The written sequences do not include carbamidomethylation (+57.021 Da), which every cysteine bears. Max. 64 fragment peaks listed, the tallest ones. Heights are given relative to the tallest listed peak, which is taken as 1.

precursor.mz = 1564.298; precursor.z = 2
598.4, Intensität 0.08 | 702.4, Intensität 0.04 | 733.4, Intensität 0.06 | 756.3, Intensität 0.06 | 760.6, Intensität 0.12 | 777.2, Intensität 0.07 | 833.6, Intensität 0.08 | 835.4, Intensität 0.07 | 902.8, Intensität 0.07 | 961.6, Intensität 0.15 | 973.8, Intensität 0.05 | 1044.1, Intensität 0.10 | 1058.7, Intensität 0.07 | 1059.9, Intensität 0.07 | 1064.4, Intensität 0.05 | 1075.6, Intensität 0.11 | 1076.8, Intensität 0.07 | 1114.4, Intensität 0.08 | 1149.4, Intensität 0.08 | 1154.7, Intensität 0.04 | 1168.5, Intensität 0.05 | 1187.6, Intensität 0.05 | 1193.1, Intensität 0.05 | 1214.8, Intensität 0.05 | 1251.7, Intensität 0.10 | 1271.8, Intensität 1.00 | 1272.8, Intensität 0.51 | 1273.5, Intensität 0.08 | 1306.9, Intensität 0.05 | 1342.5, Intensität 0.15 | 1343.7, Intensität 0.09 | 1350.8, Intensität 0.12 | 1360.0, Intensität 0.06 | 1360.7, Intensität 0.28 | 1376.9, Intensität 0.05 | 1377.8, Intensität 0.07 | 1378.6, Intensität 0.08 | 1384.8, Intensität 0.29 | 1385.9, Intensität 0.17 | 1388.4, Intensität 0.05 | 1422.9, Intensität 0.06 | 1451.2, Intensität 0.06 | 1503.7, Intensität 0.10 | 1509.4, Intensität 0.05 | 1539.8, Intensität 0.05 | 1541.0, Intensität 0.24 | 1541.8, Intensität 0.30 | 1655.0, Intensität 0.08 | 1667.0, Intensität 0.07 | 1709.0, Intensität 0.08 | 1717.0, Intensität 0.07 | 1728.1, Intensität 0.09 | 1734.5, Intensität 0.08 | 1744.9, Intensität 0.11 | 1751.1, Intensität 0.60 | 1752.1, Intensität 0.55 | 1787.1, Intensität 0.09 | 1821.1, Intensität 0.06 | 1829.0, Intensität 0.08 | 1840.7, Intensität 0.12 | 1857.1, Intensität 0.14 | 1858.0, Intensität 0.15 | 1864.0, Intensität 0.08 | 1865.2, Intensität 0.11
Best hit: GYALAEQNNTSDLPIGVIPVDSLYSPVER(+10) (90%)
Matched intensity: 59%
Bonds covered: 10 of 28
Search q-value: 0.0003
Organism: Staphylococcus aureus
Order not fixed by the main ion series: G1-Q7, T10-S11, P14-I15, G16-V17, P19-V20, D21-L23, Y24-R29
Identified fragments:
1271.8 → y11
1751.1 → y16
1752.1 → y16 iso1
1272.8 → y11 iso1
1384.8 → y12
1360.7 → b13-NH3
1541.0 → y14
1385.9 → y12 iso1
961.6 → b9
1858.0 → b18 iso1
1857.1 → b18
760.6 → y6
1075.6 → y9
1865.2 → y17 iso1
1829.0 → a18
1864.0 → y17
1149.4 → b11
1377.8 → b13
1076.8 → y9 iso1
1058.7 → y9-NH3
733.4 → b7

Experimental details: The material is from Staphylococcus aureus subsp. aureus str. Newman. Proteolysis: trypsin. MS/MS fragmentation: CID. Fragments were measured at unit resolution, so match them within 0.5 m/z.